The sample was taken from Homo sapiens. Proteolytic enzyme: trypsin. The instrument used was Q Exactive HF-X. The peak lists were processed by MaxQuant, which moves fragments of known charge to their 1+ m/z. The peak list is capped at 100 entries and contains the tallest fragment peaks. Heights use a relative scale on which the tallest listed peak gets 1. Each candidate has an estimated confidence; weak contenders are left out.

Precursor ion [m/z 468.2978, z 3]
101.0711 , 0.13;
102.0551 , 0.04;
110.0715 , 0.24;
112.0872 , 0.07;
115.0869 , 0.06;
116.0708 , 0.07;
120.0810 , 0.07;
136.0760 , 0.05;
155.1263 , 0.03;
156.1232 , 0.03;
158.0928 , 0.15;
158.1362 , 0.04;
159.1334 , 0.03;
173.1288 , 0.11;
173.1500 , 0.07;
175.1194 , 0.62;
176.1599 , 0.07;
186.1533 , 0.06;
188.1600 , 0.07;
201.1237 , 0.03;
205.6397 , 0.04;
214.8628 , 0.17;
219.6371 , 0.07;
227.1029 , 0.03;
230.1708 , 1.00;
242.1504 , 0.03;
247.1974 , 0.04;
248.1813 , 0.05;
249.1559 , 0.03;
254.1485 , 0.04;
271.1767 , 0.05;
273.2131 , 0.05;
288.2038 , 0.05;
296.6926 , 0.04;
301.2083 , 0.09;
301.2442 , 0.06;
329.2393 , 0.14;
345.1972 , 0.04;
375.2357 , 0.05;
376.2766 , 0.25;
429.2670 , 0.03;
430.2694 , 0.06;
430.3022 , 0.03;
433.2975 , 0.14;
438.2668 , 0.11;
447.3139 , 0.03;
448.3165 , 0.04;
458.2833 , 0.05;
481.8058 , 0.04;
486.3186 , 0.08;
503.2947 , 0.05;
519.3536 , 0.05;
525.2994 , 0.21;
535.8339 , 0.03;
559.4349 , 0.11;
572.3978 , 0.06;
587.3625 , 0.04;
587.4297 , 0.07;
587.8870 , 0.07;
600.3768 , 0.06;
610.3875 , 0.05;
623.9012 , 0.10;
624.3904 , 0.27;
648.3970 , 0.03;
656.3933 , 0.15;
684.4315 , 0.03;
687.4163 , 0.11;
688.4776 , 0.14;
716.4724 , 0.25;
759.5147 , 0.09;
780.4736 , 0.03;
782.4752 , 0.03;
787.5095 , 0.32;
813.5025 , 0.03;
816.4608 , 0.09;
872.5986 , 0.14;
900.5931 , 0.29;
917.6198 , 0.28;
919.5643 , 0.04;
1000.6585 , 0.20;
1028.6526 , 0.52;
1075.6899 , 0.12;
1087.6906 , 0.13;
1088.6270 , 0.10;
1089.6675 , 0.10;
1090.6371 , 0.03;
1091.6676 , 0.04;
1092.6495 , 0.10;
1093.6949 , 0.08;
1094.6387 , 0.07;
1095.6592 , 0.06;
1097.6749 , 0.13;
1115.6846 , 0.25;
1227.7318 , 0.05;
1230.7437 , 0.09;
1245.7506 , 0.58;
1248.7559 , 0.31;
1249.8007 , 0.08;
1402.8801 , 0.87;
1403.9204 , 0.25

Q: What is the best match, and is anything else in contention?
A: (tmt)-K(tmt)EALQSLR
Confidence: 99%

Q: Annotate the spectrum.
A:
Q immonium: 101.0711
E immonium: 102.0551
R-NH3 immonium: 112.0872
y1-NH3: 158.0928
y1: 175.1194
intact tag: 230.1708
y2-NH3: 271.1767
y2: 288.2038
y3: 375.2357
y4: 503.2947
a1: 559.4349
b1: 587.4297
y6: 687.4163
a2: 688.4776
b2: 716.4724
a3: 759.5147
b3: 787.5095
y7: 816.4608
a4: 872.5986
b4: 900.5931
a5: 1000.6585
b5: 1028.6526
a6: 1087.6906
b6-H2O: 1097.6749
b6: 1115.6846
p: 1402.8801

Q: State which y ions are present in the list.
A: y1, y2, y3, y4, y6 and y7.